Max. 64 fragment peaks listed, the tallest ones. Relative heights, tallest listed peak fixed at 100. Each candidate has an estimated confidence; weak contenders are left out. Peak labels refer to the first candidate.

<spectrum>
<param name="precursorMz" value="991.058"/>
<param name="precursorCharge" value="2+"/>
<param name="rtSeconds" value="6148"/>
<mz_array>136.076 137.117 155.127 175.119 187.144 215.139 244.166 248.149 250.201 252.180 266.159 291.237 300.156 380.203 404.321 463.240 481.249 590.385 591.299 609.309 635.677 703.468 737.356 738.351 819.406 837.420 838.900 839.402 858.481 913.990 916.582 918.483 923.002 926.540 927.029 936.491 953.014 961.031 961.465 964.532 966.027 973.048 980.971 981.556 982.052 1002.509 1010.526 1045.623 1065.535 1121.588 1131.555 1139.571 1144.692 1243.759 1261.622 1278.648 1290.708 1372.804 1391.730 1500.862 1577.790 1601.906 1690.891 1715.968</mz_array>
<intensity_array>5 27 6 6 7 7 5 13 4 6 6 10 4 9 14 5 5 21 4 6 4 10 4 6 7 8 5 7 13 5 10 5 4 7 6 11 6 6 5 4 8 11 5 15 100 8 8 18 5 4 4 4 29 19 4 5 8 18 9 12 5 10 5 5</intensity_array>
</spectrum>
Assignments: 155.13 -> y1 +K(+8.01) | 291.24 -> y2 +K(+8.01) | 404.32 -> y3 +L | 590.39 -> y5 +GE | 703.47 -> y6 +I | 916.58 -> y8 +NV | 1045.62 -> y9 +E | 1144.69 -> y10 +V | 1243.76 -> y11 +V | 1372.80 -> y12 +E | 1500.86 -> y13 +Q | 1601.91 -> y14 +T | 1715.97 -> y15 +N | 858.48 -> y15^2 | 926.54 -> y16^2 +K(+8.01) | 266.16 -> b2 +EK(+8.01) | 380.20 -> b3 +N | 481.25 -> b4 +T | 609.31 -> b5 +Q | 738.35 -> b6 +E | 837.42 -> b7 +V | 936.49 -> b8 +V | 1065.54 -> b9 +E | 1278.65 -> b11 +NV | 1391.73 -> b12 +I | 1577.79 -> b14 +GE | 1690.89 -> b15 +L | 913.99 -> b16^2 +K(+8.01) | 137.12 -> y1-H2O | 248.15 -> b2-H2O | 463.24 -> b4-H2O | 591.30 -> b5-H2O | 819.41 -> b7-H2O | 918.48 -> b8-H2O | 1261.62 -> b11-NH3 | 982.05 -> precursor-H2O^2 | 250.20 -> int(LK(+8.01)) | 300.16 -> int(IGE)
Possible identities: {"EK(+8.01)NTQEVVENVIGELK(+8.01)K(+8.01)": "very strong"}
PTMs: a heavy SILAC label on K2, a heavy SILAC label on K16 and a heavy SILAC label on K17
Formula: C66[13C]18H145N17[15N]6O30
Theoretical neutral mass: 1980.0954 Da
Matched intensity: 74%
Backbone bonds with an ion: 14 of 16
Species: Drosophila melanogaster
Residues whose order the peaks leave open: N10-V11, G13-E14

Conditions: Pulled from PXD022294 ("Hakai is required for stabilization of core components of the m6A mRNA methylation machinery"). The sample was taken from Drosophila melanogaster. Experimental condition: strain: S2R+; material: cells; silac mix: Hakai knockdown (heavy) vs lacZ control knockdown (light), forward. Digestion enzyme: trypsin. Measured on Q Exactive Plus (HCD).